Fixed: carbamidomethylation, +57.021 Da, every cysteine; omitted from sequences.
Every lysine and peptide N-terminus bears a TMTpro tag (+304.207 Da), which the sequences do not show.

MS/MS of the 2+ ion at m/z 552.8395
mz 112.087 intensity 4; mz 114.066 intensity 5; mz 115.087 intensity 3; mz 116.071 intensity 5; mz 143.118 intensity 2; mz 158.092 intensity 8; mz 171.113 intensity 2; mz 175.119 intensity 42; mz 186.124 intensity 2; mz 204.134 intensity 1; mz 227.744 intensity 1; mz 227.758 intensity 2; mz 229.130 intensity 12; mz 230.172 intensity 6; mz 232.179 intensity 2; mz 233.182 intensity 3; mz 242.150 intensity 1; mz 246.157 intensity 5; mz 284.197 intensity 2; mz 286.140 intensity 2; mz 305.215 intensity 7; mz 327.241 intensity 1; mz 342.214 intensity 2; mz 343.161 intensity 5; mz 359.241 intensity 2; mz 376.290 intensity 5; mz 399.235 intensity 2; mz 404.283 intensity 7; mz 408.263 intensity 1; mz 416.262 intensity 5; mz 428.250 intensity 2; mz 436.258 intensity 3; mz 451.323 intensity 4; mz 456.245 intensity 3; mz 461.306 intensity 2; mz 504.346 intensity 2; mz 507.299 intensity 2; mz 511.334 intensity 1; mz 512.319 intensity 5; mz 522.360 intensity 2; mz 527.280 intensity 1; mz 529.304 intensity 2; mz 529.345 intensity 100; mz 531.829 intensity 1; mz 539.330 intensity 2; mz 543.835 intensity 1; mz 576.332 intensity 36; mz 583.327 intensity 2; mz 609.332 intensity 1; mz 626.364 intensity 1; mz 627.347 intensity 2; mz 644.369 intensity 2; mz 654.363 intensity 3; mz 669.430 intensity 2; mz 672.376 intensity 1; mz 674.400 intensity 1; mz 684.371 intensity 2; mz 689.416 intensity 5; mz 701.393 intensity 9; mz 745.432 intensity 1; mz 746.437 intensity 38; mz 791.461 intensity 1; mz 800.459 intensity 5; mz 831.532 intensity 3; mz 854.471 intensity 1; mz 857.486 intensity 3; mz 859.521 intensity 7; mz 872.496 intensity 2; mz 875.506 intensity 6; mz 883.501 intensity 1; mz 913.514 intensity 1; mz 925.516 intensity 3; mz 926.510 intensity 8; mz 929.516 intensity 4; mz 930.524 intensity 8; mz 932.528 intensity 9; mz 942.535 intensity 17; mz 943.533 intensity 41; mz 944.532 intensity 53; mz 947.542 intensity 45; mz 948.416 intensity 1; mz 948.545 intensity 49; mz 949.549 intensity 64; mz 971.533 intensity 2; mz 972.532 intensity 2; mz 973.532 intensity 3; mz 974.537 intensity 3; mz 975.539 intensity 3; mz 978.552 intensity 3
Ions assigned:
175.12 y1
246.16 y2
359.24 y3
416.26 y4
529.35 y5
644.37 y6
701.39 y7
404.28 b1
461.31 b2
576.33 b3
689.42 b4
746.44 b5
859.52 b6
158.09 y1-NH3
229.13 y2-NH3
342.21 y3-NH3
399.24 y4-NH3
512.32 y5-NH3
626.36 y6-H2O
627.35 y6-NH3
684.37 y7-NH3
376.29 a1
831.53 a6
543.84 precursor-H2O^2+
143.12 int LG-CO
171.11 int LG
242.15 int GIA
284.20 int LGI
286.14 int GDL
343.16 int GDLG
112.09 imm R-NH3
305.22 tag ion
Plausible peptides:
- VGDLGIAR [99%]
Calculated mass: 1103.6623 Da; Mass error: +1.9 ppm; Bond coverage: 7 of 7; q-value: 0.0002; Protein match: Serine/threonine-protein kinase Nek4 (NEK4, P51957); Organism: Homo sapiens

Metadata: Source organism: Homo sapiens. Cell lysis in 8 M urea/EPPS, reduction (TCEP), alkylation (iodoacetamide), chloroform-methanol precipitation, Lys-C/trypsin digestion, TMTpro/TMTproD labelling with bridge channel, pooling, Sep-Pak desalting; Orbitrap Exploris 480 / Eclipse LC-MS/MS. Recorded for this sample: material: cells. The proteins had been digested by trypsin. Fragmentation type: HCD.